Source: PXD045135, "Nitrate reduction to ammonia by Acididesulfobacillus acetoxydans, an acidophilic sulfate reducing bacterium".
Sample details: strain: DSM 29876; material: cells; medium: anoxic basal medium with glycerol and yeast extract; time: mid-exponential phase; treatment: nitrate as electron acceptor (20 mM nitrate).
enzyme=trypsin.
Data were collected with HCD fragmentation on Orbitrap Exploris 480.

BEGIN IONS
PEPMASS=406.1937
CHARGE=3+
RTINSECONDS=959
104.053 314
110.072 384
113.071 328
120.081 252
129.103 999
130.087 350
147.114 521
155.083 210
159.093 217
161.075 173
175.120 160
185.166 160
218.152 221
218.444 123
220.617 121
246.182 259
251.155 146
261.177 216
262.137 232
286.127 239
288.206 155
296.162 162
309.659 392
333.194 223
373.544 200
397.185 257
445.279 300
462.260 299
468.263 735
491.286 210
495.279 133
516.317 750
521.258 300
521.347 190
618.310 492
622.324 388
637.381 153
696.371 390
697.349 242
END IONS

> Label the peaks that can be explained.
104.053,imm M
110.072,imm H
129.103,y1-H2O
130.087,y1-NH3
147.114,y1
159.093,imm W
309.659,y5^2
333.194,y2
397.185,b4
521.258,y4
618.310,y5

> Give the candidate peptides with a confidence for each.
TSHAAMPGMWK 99%

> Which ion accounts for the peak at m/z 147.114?
At m/z 147.114: y1, corresponding to the last residue (K), charge 1+.

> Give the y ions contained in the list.
y1, y2, y4 and y5.

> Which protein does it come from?
Hexuronate transporter (DEACI_1743, A0A8S0WHB7), residues 223 to 233.

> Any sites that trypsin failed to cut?
The peptide contains none.